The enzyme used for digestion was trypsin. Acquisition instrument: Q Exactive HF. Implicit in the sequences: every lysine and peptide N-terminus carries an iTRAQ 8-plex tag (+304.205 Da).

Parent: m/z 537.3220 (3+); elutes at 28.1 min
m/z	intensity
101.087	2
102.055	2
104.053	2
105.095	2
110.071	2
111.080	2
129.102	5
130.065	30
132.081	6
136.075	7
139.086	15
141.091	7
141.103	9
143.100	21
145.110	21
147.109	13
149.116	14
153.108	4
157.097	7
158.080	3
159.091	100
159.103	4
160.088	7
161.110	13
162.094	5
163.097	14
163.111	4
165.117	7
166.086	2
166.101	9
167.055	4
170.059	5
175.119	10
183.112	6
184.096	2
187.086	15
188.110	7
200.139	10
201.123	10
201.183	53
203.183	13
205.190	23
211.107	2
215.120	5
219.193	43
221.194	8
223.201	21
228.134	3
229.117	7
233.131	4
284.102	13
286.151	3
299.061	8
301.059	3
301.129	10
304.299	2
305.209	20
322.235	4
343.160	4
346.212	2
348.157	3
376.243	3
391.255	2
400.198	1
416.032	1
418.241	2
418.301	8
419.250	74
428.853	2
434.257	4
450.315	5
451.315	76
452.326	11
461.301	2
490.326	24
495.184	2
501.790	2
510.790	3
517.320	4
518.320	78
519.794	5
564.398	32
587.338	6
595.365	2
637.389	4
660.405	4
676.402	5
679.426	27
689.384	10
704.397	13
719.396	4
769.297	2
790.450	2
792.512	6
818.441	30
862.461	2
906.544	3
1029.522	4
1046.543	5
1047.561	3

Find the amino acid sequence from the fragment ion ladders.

From precursor m/z 537.3220 and charge 3+, the neutral mass comes to 1608.944 Da.

Here is the y series, read from the C-terminus and starting from water plus a proton (19.018):
y1 451.315: +432.297 = K(+304.21)
y2 564.398: +113.083 = L/I
y3 679.426: +115.028 = D
y4 792.512: +113.086 = L/I
y5 906.544: +114.032 = N
From the end of the y ladder to the whole peptide (MH+): 703.41 = residues left unassigned

The b-ion series, read from the N-terminus, with a start of 1.007 (one proton):
b1 419.250: +418.243 = N with the terminal +304.21
b2 518.320: +99.070 = V
b3 704.397: +186.077 = W
b4 818.441: +114.044 = N
b6 1046.543: +228.102 = a gap consistent with D + L/I, or E + V, or M + P, or N + N
MH+ minus water minus the last b ion: 545.40 = a gap consistent with K(+304.21) + L/I

The peptide NVWNIDLK is the match, with a theoretical mass of 1608.945 Da. The ladders do not distinguish L from I.

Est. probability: 0.99
Fragment annotation:
- immonium W, 159.091
- int NI-CO, 200.139
- int ID-CO, 201.123
- int NI, 228.134
- int ID, 229.117
- int VW, 286.151
- int WN, 301.129
- tag ion, 305.209
- int NID, 343.160
- a1, 391.255
- int VWN, 400.198
- b1, 419.250
- y1, 451.315
- a2, 490.326
- b2, 518.320
- y2, 564.398
- y7-H2O 2+, 587.338
- a3, 676.402
- y3, 679.426
- b3, 704.397
- a4, 790.450
- y4, 792.512
- b4, 818.441
- y5, 906.544
- b6-NH3, 1029.522
- b6, 1046.543